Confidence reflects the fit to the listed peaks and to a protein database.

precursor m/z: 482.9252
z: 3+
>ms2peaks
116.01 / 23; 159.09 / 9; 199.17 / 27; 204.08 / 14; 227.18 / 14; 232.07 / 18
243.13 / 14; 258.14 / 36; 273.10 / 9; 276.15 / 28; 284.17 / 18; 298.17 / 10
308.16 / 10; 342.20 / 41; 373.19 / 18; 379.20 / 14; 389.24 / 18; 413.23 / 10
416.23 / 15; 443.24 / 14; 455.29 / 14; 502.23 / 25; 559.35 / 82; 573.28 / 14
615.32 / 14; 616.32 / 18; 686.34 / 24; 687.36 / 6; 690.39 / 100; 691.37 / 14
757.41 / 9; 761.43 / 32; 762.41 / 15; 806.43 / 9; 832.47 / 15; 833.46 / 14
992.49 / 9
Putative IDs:
  LLDIC[+57.0215]AAMGLLEK	confident
Elemental formula: C63H111N15O19S2
Share of listed intensity explained: 55%
Backbone bonds with an ion: 9 of 12
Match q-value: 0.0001
Protein: Probable bifunctional dTTP/UTP pyrophosphatase/methyltransferase protein (ASMTL, O95671)
Position in protein: 338-350
Marked peaks: y2 at 276.15 | y3 at 389.24 | y5 at 559.35 | y6 at 690.39 | y7 at 761.43 | y8 at 832.47 | y9 at 992.49 | b2 at 227.18 | b3 at 342.20 | b4 at 455.29 | b5 at 615.32 | b6 at 686.34 | y2-H2O at 258.14

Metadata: Species sampled: Homo sapiens. Recorded for this sample: strain: induced pluripotent stem cell line 606A1, passage 46; material: cell lysate. The protein sample was treated with trypsin for digestion. Run on TripleTOF 5600.